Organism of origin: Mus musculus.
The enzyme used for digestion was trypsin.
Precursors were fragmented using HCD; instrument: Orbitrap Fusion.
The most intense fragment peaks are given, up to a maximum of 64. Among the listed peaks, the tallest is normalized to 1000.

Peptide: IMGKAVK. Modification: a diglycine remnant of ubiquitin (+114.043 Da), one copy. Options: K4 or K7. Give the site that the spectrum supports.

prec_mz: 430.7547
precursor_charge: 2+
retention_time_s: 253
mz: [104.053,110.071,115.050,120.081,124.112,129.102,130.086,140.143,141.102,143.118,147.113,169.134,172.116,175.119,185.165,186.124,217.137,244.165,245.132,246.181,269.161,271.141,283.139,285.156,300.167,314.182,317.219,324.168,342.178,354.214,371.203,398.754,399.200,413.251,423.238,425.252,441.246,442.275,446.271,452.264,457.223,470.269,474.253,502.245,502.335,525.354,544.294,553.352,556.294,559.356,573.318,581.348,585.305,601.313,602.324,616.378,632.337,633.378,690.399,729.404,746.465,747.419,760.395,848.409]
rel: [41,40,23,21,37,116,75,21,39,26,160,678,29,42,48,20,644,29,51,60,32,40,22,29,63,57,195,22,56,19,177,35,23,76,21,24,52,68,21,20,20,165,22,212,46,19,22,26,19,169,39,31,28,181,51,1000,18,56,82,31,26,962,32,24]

IMGK[+114.0429]AVK, modified at K4. y1+ at 147.113, y2+ at 246.181 and y3+ at 317.219 will fit K4 but will not fit K7.

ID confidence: 99%
Fragment annotation:
imm(M) 104.053
y1-H2O+ 129.102
y1-NH3+ 130.086
y1+ 147.113
a2+ 217.137
b2+ 245.132
y2+ 246.181
internal GK[+114.0429] 300.167
internal K[+114.0429]A 314.182
y3+ 317.219
internal GK[+114.0429]A 371.203
internal K[+114.0429]AV 413.251
internal GK[+114.0429]AV 470.269
internal MGK[+114.0429]A 502.245
b4+ 544.294
y4+ 559.356
y5+ 616.378
y6+ 747.419